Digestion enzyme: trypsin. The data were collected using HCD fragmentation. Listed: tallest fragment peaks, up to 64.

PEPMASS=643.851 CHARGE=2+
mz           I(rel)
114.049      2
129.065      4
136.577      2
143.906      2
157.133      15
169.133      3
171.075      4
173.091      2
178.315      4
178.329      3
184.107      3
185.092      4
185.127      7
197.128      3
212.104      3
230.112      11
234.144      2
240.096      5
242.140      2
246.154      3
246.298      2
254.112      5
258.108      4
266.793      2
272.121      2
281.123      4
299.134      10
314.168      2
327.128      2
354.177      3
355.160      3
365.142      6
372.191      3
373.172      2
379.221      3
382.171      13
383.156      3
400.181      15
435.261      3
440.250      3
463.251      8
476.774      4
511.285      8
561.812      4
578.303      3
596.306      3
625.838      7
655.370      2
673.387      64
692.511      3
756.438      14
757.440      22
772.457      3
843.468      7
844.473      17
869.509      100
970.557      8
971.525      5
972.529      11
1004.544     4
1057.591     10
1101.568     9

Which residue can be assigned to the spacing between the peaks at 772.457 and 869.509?
A residue mass of 97.053, that of proline (P), matches the observed gap of 97.052.

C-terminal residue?
Lysine, symbol K.

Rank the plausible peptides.
GATSTPVPLTQSK [confident]

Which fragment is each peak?
234.144: y2 +SK, 463.251: y4 +TQ, 673.387: y6 +PL, 772.457: y7 +V, 869.509: y8 +P, 435.261: y8^2+, 970.557: y9 +T, 1057.591: y10 +S, 129.065: b2 +GA, 230.112: b3 +T, 655.370: y6-18, 476.774: y9-18^2+, 212.104: b3-18, 299.134: b4-18, 400.181: b5-18, 596.306: b7-18, 169.133: int. PV-28, 173.091: int. AT, 197.128: int. PV, 440.250: int. PLTQ
Probably mixed in: AIEQSPTQALAR, 2+, precursor 642.85. Ions: 185.127: b2, 246.154: y2, 314.168: b3, 756.438: y7, 843.468: y8, 971.525: y9